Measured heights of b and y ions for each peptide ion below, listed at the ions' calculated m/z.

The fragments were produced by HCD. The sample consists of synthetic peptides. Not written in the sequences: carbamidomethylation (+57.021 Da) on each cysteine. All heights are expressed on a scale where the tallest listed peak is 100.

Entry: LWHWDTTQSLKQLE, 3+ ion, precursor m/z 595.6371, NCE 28
148.060 100 y1
219.118 5 b3++
261.145 8 y2
423.240 5 y7++
437.230 12 b3
517.298 14 y4
630.382 15 y5
717.414 37 y6
738.336 6 b5
762.883 35 b12++
819.425 32 b13++
839.383 13 b6
845.473 12 y7
940.431 12 b7

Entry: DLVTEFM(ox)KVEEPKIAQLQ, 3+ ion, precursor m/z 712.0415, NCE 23
147.076 74 y1
229.118 67 b2
260.160 29 y2
328.187 39 b3
429.234 8 b4
490.742 7 b8++
540.276 23 b9++
558.277 7 b5
604.797 7 b10++
669.318 10 b11++
788.924 13 y13++
853.445 16 y14++
873.953 15 b15++
903.969 40 y15++
937.982 100 b16++
953.503 30 y16++
994.524 75 b17++
1079.544 11 b9
1208.587 10 b10
1337.629 18 b11

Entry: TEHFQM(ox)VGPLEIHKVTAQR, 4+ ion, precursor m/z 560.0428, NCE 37
175.119 24 y1
322.145 27 b5++
368.156 23 b3
374.215 15 y3
395.663 25 b6++
420.246 42 y7++
431.254 13 y11+++
475.262 42 y4
476.788 20 y8++
515.225 17 b4
541.309 22 y9++
574.331 72 y5
597.851 25 y10++
643.283 60 b5
646.378 76 y11++
674.888 76 y12++
702.426 84 y6
724.423 17 y13++
790.319 47 b6
839.485 100 y7
952.569 26 y8
1081.611 15 y9

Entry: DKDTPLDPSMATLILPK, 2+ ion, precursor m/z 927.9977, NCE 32
147.113 56 y1
244.129 10 b2
244.166 100 y2
357.250 21 y3
359.156 16 b3
460.204 25 b4
636.792 12 b12++
670.341 9 b6
684.465 8 y6
693.334 14 b13++
785.368 32 b7
1070.628 49 y10
1272.578 11 b12
1385.662 15 b13
1395.792 32 y13
1611.830 18 b15

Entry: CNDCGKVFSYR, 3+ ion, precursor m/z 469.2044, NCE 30
175.119 22 y1
275.081 8 b2
286.645 2 y4++
338.182 10 y2
390.108 14 b3
400.227 2 y6++
425.214 51 y3
428.737 10 y7++
508.753 39 y8++
566.266 25 y9++
572.283 100 y4
607.160 3 b5
623.288 26 y10++
671.351 58 y5
799.446 2 y6
856.468 11 y7

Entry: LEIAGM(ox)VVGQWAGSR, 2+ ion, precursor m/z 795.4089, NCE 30
175.119 16 y1
243.134 93 b2
262.151 4 y2
319.172 25 y3
356.218 20 b3
390.210 19 y4
576.289 22 y5
631.312 7 b6
674.346 14 y13++
704.347 4 y6
730.380 5 b7
761.369 100 y7
860.437 88 y8
959.506 44 y9
1014.529 4 b10
1106.541 19 y10
1163.563 55 y11
1234.600 33 y12
1347.684 14 y13

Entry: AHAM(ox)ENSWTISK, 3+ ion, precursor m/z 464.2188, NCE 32
147.113 30 y1
209.103 63 b2
214.092 2 b4++
224.642 1 y4++
234.145 100 y2
278.613 3 b5++
280.140 32 b3
317.682 1 y5++
335.634 2 b6++
347.229 28 y3
361.198 1 y6++
379.150 6 b7++
427.176 28 b4
448.277 76 y4
472.190 2 b8++
556.218 18 b5
579.256 1 b10++
634.356 22 y5
670.261 11 b6
721.388 15 y6
757.293 9 b7

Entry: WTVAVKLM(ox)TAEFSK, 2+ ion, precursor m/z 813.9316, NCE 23
147.113 40 y1
234.145 36 y2
288.134 24 b2
381.213 36 y3
387.203 20 b3
458.240 47 b4
557.308 51 b5
620.834 26 y11++
670.368 100 y12++
682.341 25 y6
720.892 40 y13++
829.376 34 y7
942.460 72 y8
1070.555 77 y9
1240.661 35 y11

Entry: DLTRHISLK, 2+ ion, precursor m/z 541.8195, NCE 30
147.113 100 y1
229.118 17 b2
260.197 41 y2
330.166 5 b3
347.229 45 y3
368.709 24 b6++
412.225 85 b7++
427.764 11 y7++
468.767 32 b8++
484.306 68 y8++
486.267 17 b4
597.372 6 y5
623.326 28 b5
736.410 38 b6
823.442 54 b7
854.521 9 y7
936.526 61 b8